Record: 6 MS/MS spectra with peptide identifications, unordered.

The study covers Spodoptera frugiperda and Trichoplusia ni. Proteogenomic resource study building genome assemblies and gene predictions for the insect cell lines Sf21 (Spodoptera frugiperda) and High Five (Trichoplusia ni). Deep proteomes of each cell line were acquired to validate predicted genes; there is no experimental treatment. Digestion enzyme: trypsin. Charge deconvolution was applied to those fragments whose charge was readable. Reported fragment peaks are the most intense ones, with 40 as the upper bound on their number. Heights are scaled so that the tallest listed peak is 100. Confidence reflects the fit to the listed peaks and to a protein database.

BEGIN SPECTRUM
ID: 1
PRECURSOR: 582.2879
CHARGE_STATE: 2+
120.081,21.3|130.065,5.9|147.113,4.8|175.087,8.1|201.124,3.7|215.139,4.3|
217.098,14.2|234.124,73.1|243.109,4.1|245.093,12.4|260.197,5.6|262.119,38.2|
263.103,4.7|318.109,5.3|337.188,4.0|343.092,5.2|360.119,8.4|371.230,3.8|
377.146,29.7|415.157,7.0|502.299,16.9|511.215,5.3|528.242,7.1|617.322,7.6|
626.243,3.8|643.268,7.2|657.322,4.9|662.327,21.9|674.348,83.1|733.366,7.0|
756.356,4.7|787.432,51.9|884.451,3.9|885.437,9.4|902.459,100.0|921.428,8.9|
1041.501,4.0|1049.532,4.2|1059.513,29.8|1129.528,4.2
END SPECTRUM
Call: NFDIGDNQLK [very strong, 99%]
Mods: none; Monoisotopic mass: 1162.5619 Da; Precursor mass error: -0.5 ppm; Share of listed intensity explained: 76%; From protein: Leucine-rich repeat-containing protein 47-like (LOC113495731, A0A7E5VQ37); Organism: Trichoplusia ni; Order not shown by the fragments: N7-Q8
Peak labels: 120.081: immonium F, 147.113: y1, 234.124: a2, 243.109: int. NQ, 245.093: b2-17, 260.197: y2, 262.119: b2, 263.103: int. FD, 360.119: b3-17, 371.230: y3-17, 377.146: b3, 415.157: int. GDNQ, 502.299: y4, 617.322: y5, 657.322: y6-17, 674.348: y6, 787.432: y7, 884.451: y8-18, 885.437: y8-17, 902.459: y8, 1049.532: y9

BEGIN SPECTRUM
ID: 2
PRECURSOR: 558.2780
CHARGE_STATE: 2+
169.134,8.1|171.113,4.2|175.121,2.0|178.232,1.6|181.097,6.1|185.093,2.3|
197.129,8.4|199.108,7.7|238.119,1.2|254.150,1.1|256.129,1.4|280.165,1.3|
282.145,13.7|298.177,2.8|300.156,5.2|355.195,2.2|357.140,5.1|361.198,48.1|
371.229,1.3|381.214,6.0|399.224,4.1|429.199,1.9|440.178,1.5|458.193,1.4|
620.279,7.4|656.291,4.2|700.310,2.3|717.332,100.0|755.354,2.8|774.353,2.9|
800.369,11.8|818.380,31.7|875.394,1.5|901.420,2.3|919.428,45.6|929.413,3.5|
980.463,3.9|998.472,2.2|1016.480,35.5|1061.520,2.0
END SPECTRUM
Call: VPTTPGSDWR [very strong, 99%]
Mods: none; Monoisotopic mass: 1114.5407 Da; Precursor mass error: +0.6 ppm; Share of listed intensity explained: 92%; Order not shown by the fragments: G6-D8
Peak labels: 169.134: a2, 171.113: int. PT-28, 175.121: y1, 181.097: int. PT-18, 197.129: b2, 199.108: int. PT, 238.119: int. TPG-18, 256.129: int. TPG, 280.165: b3-18, 282.145: int. PTT-18, 298.177: b3, 300.156: int. PTT, 357.140: int. PGSD, 361.198: y2, 371.229: a4, 381.214: b4-18, 399.224: b4, 620.279: y5, 700.310: y6-17, 717.332: y6, 755.354: b8, 800.369: y7-18, 818.380: y7, 901.420: y8-18, 919.428: y8, 998.472: y9-18, 1016.480: y9

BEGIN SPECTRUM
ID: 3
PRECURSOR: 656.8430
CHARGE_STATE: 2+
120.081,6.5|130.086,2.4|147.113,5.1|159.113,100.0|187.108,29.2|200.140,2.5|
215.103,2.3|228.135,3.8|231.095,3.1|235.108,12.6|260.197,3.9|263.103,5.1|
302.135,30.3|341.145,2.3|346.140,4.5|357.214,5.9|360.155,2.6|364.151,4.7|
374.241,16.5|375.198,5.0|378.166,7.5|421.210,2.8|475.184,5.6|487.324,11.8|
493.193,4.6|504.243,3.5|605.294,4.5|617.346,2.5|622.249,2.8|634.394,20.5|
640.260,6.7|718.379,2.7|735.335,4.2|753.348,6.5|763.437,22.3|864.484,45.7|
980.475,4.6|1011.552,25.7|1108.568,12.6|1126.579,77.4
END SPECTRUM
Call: SVDFTEFLNIK [very strong, 99%]
Mods: none; Monoisotopic mass: 1311.6711 Da; Precursor mass error: +0.3 ppm; Share of listed intensity explained: 90%; Order not shown by the fragments: S1-V2
Peak labels: 120.081: immonium F, 130.086: y1-17, 147.113: y1, 159.113: a2, 187.108: b2, 200.140: int. LN-28, 215.103: int. VD, 228.135: int. LN, 235.108: int. DF-28, 260.197: y2, 263.103: int. DF, 302.135: b3, 346.140: int. DFT-18, 357.214: y3-17, 360.155: int. FTE-18, 364.151: int. DFT, 374.241: y3, 378.166: int. FTE, 487.324: y4, 493.193: int. DFTE, 504.243: int. EFLN, 634.394: y5, 763.437: y6, 864.484: y7, 1011.552: y8, 1108.568: y9-18, 1126.579: y9

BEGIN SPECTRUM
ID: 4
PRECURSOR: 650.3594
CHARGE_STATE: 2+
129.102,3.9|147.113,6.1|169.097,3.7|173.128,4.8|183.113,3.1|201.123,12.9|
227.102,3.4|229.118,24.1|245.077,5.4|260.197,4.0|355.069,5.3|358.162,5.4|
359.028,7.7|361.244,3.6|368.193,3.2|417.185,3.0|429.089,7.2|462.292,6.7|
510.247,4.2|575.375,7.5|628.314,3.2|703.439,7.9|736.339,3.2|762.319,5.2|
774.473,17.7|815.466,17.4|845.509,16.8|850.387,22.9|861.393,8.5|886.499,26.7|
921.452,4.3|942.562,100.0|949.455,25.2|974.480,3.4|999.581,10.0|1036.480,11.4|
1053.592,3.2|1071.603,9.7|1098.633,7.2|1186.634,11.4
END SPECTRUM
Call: LDEPAAQLTTLK [very strong, 99%]
Mods: none; Monoisotopic mass: 1298.7082 Da; Precursor mass error: -3.0 ppm; Share of listed intensity explained: 58%; From protein: Uncharacterized protein LOC113493035 (LOC113493035, A0A7E5VE98); Organism: Trichoplusia ni; Order not shown by the fragments: none
Peak labels: 129.102: y1-18, 147.113: y1, 169.097: int. PA, 201.123: a2, 227.102: int. EP, 229.118: b2, 245.077: int. DE, 260.197: y2, 358.162: b3, 361.244: y3, 368.193: int. PAAQ, 462.292: y4, 575.375: y5, 703.439: y6, 774.473: y7, 845.509: y8, 942.562: y9, 1053.592: y10-18, 1071.603: y10, 1186.634: y11

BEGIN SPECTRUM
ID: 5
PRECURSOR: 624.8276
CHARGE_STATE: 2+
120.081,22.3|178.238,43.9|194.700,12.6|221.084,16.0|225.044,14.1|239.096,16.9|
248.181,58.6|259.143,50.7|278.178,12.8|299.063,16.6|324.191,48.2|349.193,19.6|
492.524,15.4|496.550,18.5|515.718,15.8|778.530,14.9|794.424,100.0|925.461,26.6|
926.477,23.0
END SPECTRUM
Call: [Gln->pyro-Glu]-QIVMGFLQMAK [strong, 90%]
Mods: cyclisation to pyroglutamate on the N-terminus; Monoisotopic mass: 1247.6406 Da; Precursor mass error: +0.0 ppm; Share of listed intensity explained: 40%; Order not shown by the fragments: Q1-V3, G5-Q8, M9-K11
Peak labels: 120.081: immonium F, 324.191: b3, 349.193: y3, 794.424: y7, 925.461: y8

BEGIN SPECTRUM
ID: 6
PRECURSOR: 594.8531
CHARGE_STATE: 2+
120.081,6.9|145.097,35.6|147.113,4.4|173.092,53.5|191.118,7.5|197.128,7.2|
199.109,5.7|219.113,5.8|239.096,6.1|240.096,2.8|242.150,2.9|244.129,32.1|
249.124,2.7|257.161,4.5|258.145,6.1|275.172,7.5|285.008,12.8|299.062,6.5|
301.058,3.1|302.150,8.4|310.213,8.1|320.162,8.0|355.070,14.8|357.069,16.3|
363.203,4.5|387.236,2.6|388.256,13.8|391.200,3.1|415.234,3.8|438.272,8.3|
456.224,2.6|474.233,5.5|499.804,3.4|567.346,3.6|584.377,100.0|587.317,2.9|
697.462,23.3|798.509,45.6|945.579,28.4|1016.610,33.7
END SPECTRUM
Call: TAAFTIPVIQK [very strong, 99%]
Mods: none; Monoisotopic mass: 1187.6914 Da; Precursor mass error: +0.2 ppm; Share of listed intensity explained: 86%; Order not shown by the fragments: T1-A2, P7-V8
Peak labels: 120.081: immonium F, 145.097: a2, 147.113: y1, 173.092: b2, 191.118: int. AF-28, 197.128: int. PV, 219.113: int. AF, 242.150: int. IQ, 244.129: b3, 249.124: int. FT, 257.161: y2-18, 258.145: y2-17, 275.172: y2, 302.150: int. AFT-18, 310.213: int. IPV, 320.162: int. AFT, 363.203: a4, 388.256: y3, 391.200: b4, 438.272: int. PVIQ, 474.233: b5-18, 499.804: y9-18^2, 567.346: y5-17, 584.377: y5, 587.317: b6-18, 697.462: y6, 798.509: y7, 945.579: y8, 1016.610: y9